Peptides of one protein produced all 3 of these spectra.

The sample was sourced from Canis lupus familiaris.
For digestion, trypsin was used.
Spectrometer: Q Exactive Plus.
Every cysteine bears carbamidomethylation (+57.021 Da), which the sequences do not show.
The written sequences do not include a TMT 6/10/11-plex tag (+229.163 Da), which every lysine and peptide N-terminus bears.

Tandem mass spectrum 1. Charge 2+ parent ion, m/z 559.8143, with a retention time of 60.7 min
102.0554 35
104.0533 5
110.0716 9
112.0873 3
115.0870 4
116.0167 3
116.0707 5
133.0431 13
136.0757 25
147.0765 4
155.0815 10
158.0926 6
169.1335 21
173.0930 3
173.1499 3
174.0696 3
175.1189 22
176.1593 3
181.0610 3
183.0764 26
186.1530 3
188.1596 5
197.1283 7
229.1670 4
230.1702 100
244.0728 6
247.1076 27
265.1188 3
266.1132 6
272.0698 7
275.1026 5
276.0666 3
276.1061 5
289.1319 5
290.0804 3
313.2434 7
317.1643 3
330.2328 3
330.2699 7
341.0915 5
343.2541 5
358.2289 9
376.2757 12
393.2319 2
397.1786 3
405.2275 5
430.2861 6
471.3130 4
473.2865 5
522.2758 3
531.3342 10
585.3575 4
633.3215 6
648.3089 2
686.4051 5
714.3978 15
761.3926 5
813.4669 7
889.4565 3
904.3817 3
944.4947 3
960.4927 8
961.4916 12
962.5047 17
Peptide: QINEVMR, 99%
Labelled peaks: 102.0554 is Imm-E, 104.0533 is Imm-M, 112.0873 is Imm-R-NH3, 158.0926 is y1-NH3, 175.1189 is y1, 230.1702 is cleaved tag, 289.1319 is y2-NH3, 330.2328 is a1, 358.2289 is b1, 405.2275 is y3, 471.3130 is b2, 585.3575 is b3, 648.3089 is y5, 686.4051 is a4, 714.3978 is b4, 761.3926 is y6, 813.4669 is b5

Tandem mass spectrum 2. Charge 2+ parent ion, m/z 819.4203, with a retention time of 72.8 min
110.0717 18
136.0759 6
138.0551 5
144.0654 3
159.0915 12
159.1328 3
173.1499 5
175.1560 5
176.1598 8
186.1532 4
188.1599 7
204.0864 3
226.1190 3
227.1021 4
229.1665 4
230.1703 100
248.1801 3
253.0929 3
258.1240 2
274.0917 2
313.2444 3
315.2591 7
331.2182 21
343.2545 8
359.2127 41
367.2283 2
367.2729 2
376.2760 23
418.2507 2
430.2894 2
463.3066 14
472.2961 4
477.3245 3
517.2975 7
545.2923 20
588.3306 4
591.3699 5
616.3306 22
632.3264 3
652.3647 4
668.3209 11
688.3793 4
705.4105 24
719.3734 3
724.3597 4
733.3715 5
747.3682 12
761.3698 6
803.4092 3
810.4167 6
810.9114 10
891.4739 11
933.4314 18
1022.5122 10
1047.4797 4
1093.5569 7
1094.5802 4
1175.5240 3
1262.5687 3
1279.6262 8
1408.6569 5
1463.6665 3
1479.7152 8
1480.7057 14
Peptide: EWAMADNQSK, 99%
Labelled peaks: 159.0915 is Imm-W, 230.1703 is cleaved tag, 258.1240 is internal WA, 331.2182 is a1, 359.2127 is b1, 376.2760 is y1, 463.3066 is y2, 517.2975 is a2, 545.2923 is b2, 588.3306 is a3, 591.3699 is y3, 616.3306 is b3, 688.3793 is y4-NH3, 705.4105 is y4, 719.3734 is a4, 747.3682 is b4, 803.4092 is y5-NH3, 810.4167 is prec-H2O++, 810.9114 is prec-NH3++, 891.4739 is y6, 933.4314 is b6, 1022.5122 is y7, 1047.4797 is b7, 1093.5569 is y8, 1175.5240 is b8, 1262.5687 is b9, 1279.6262 is y9

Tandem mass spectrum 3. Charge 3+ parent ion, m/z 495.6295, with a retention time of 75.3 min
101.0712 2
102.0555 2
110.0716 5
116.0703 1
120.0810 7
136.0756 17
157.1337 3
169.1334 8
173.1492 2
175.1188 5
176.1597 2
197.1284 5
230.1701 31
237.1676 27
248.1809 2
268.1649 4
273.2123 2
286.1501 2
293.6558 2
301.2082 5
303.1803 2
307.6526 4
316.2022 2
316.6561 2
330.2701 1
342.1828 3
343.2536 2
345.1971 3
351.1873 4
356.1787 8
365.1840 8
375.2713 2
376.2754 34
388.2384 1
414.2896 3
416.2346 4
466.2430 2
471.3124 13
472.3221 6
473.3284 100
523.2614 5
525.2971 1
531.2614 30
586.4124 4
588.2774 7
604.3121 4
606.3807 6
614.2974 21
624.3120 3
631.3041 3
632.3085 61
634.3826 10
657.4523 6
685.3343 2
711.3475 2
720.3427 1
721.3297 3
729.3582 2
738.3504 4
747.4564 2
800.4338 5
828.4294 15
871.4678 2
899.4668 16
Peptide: DADTPVALPK, 99%
Labelled peaks: 169.1334 is internal PV-CO, 197.1284 is internal PV, 230.1701 is cleaved tag, 237.1676 is y2++, 268.1649 is internal PVA, 345.1971 is b1, 376.2754 is y1, 388.2384 is a2, 416.2346 is b2, 473.3284 is y2, 531.2614 is b3, 586.4124 is y3, 604.3121 is a4, 614.2974 is b4-H2O, 632.3085 is b4, 657.4523 is y4, 711.3475 is b5-H2O, 729.3582 is b5, 800.4338 is a6, 828.4294 is b6, 871.4678 is a7, 899.4668 is b7

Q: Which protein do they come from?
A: Amyloid beta precursor like protein 1 (APLP1, A0A8P0SC03).

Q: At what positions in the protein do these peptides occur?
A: QINEVMR (465-471), EWAMADNQSK (472-481), DADTPVALPK (658-667).

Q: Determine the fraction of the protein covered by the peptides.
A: 3% (27 of 792 residues).